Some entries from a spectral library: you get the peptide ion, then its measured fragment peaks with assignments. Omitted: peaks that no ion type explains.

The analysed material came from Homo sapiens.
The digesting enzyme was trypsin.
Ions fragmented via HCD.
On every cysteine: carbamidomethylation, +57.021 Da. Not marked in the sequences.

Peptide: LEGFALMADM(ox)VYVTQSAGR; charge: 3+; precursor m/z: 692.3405
120.08; 32.4 [Imm-F] / 136.08; 58.9 [Imm-Y] / 173.13; 5.9 [internal VT-CO] / 175.12; 24.8 [y1] / 201.12; 10.2 [internal VT]
215.14; 30.1 [a2] / 232.14; 6.1 [y2] / 243.13; 11.6 [b2] / 303.18; 13.2 [y3] / 310.16; 14.9 [y6++]
390.21; 31.4 [y4] / 518.27; 33.6 [b5] / 619.32; 100.0 [y6] / 686.34; 13.6 [precursor-H2O+++] / 718.39; 71.7 [y7]
762.39; 10.2 [b7] / 881.45; 52.9 [y8] / 948.46; 12.4 [b9] / 1095.49; 33.9 [b10] / 1194.56; 35.9 [b11]
Match probability: 90%
Could also be: LEGFALM(ox)ADMVYVTQSAGR: 5%

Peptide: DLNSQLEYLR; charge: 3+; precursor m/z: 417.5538
136.08; 21.7 [Imm-Y] / 158.09; 5.0 [y1-NH3] / 175.12; 42.4 [y1] / 184.07; 6.5 [internal NS-H2O] / 201.12; 75.3 [a2]
202.08; 6.6 [internal NS] / 216.10; 6.4 [internal SQ] / 228.14; 3.3 [internal LN] / 229.12; 25.4 [b2] / 271.18; 16.8 [y2-NH3]
288.20; 19.7 [y2] / 325.15; 5.8 [b3-H2O] / 343.16; 25.1 [b3] / 412.19; 9.8 [b4-H2O] / 430.19; 20.0 [b4]
434.24; 7.2 [y3-NH3] / 451.27; 100.0 [y3] / 562.30; 42.5 [y4-H2O] / 580.31; 90.2 [y4] / 693.39; 30.6 [y5]
Match probability: 99%

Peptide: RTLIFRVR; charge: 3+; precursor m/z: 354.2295
112.09; 11.5 [Imm-R-NH3] / 120.08; 46.2 [Imm-F] / 157.11; 6.7 [y1-H2O] / 158.09; 7.6 [y1-NH3] / 175.12; 50.5 [y1]
187.14; 10.4 [internal TL-CO] / 215.14; 6.0 [internal TL] / 257.16; 6.0 [y2-NH3] / 258.16; 20.9 [b2] / 274.19; 30.0 [y2]
280.67; 7.4 [y4-NH3++] / 289.18; 7.0 [y4++] / 343.25; 25.1 [a3] / 345.72; 7.6 [y5++] / 348.22; 11.6 [precursor-H2O+++]
348.55; 98.1 [precursor-NH3+++] / 371.24; 97.9 [b3] / 385.74; 6.8 [b6-NH3++] / 394.25; 39.9 [b6++] / 402.27; 25.7 [y6++]
413.26; 34.1 [y3-NH3] / 430.29; 7.6 [y3] / 443.78; 11.1 [b7++] / 452.79; 69.2 [y7++] / 456.33; 20.0 [a4]
467.30; 9.6 [b4-NH3] / 484.32; 39.5 [b4] / 560.33; 100.0 [y4-NH3] / 577.36; 9.7 [y4] / 603.40; 5.7 [a5]
631.39; 14.9 [b5] / 673.41; 19.9 [y5-NH3] / 690.45; 5.6 [y5] / 786.49; 5.9 [y6-NH3] / 887.55; 7.0 [y7-NH3]
Match probability: 99%

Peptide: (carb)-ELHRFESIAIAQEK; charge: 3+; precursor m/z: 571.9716
101.07; 34.2 [Imm-Q] / 102.06; 53.5 [Imm-E] / 110.07; 78.3 [Imm-H] / 120.08; 43.4 [Imm-F] / 129.10; 59.9 [y1-H2O]
130.09; 30.9 [y1-NH3] / 145.06; 39.8 [a1] / 147.11; 45.8 [y1] / 157.13; 20.5 [internal IA-CO] / 173.06; 71.0 [b1]
185.13; 24.2 [internal IA] / 200.10; 33.3 [internal AQ] / 258.15; 41.1 [a2] / 276.16; 25.5 [y2] / 313.19; 17.2 [internal IAQ]
329.15; 13.4 [internal AQE] / 386.20; 19.9 [y3-H2O] / 387.19; 20.5 [y3-NH3] / 404.22; 13.8 [y3] / 428.21; 21.3 [b6++]
462.72; 21.8 [b7-H2O++] / 471.73; 60.7 [b7++] / 475.25; 74.8 [y4] / 528.26; 18.4 [b8++] / 563.79; 49.9 [b9++]
588.34; 52.4 [y5] / 646.35; 27.8 [y11++] / 659.37; 100.0 [y6] / 714.88; 50.6 [y12++] / 771.42; 31.4 [y13++]
772.45; 21.2 [y7] / 859.48; 22.8 [y8] / 924.43; 21.6 [b7-H2O] / 925.42; 14.0 [b7-NH3] / 942.44; 22.2 [b7]
1126.57; 13.0 [b9]
Match probability: 99%

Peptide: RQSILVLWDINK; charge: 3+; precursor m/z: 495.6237
129.10; 28.6 [y1-H2O] / 130.09; 7.3 [y1-NH3] / 147.11; 15.0 [y1] / 159.09; 29.5 [Imm-W] / 185.17; 13.4 [internal LV-CO]
200.14; 3.2 [internal IN-CO] / 201.12; 10.2 [internal SI] / 213.16; 6.7 [internal LV] / 228.13; 4.1 [internal IN] / 229.12; 5.6 [internal DI]
243.15; 7.5 [b4++] / 244.13; 11.7 [y2-NH3] / 261.16; 47.5 [y2] / 272.18; 5.5 [internal LW-CO] / 285.17; 5.2 [b2]
300.17; 8.2 [internal LW] / 302.11; 24.0 [internal WD] / 329.66; 6.6 [y5-NH3++] / 344.20; 1.9 [a3] / 354.19; 4.2 [b3-H2O]
357.22; 3.5 [y3-NH3] / 372.20; 20.1 [b3] / 374.24; 20.8 [y3] / 415.20; 26.5 [internal LWD] / 457.29; 25.9 [a4]
468.26; 3.0 [b4-NH3] / 485.28; 58.8 [b4] / 489.27; 30.9 [y4] / 514.27; 3.6 [internal VLWD] / 529.24; 1.9 [internal WDIN]
570.37; 36.3 [a5] / 581.34; 2.0 [b5-NH3] / 598.37; 100.0 [b5] / 658.32; 3.7 [y5-NH3] / 669.44; 39.4 [a6]
675.35; 41.9 [y5] / 697.44; 62.4 [b6] / 782.52; 9.3 [a7] / 788.43; 22.5 [y6] / 810.52; 10.2 [b7]
887.49; 6.1 [y7]
Match probability: 99%